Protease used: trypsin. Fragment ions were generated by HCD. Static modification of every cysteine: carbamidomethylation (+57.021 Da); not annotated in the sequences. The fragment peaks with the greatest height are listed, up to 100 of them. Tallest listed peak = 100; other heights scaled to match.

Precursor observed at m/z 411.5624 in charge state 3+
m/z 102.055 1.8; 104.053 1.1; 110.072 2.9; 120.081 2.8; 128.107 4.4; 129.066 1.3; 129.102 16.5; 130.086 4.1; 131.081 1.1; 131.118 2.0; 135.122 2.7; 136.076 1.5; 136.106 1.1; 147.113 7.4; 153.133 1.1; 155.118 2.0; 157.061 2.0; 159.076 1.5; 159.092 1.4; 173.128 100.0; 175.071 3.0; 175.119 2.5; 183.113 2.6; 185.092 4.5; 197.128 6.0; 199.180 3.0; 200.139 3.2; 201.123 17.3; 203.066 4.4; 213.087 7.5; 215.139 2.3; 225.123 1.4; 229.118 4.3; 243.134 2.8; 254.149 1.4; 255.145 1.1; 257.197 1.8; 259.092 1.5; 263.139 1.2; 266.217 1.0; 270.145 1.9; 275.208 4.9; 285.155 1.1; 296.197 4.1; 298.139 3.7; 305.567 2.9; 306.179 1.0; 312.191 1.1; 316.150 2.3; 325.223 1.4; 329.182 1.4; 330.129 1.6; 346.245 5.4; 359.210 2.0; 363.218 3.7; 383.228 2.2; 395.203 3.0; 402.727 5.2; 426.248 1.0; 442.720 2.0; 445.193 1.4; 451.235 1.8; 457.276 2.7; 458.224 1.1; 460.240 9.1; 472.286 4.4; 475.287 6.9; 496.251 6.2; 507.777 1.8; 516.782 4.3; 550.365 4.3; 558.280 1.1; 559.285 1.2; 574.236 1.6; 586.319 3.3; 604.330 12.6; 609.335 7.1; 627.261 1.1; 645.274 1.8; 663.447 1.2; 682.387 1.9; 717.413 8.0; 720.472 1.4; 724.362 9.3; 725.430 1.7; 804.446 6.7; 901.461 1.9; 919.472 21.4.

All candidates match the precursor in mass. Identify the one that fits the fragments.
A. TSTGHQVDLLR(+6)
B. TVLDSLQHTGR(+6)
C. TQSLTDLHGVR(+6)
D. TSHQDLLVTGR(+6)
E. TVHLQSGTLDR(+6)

Choice B, TVLDSLQHTGR(+6). Number of matched b and y ions: 0 for A, 9 for B, 0 for C, 0 for D and 2 for E.

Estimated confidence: very high
Peak annotations: 110.072 -> imm. H; 131.081 -> internal TG-CO; 159.076 -> internal TG; 173.128 -> a2; 175.071 -> internal DS-CO; 183.113 -> b2-H2O; 201.123 -> b2; 203.066 -> internal DS; 229.118 -> internal LD; 296.197 -> b3-H2O; 298.139 -> internal LDS-H2O; 316.150 -> internal LDS; 329.182 -> internal SLQ; 359.210 -> y6++; 402.727 -> y7++; 451.235 -> y8-H2O++; 460.240 -> y8++; 507.777 -> y9-H2O++; 516.782 -> y9++; 586.319 -> y5-H2O; 604.330 -> y5; 717.413 -> y6; 804.446 -> y7; 901.461 -> y8-H2O; 919.472 -> y8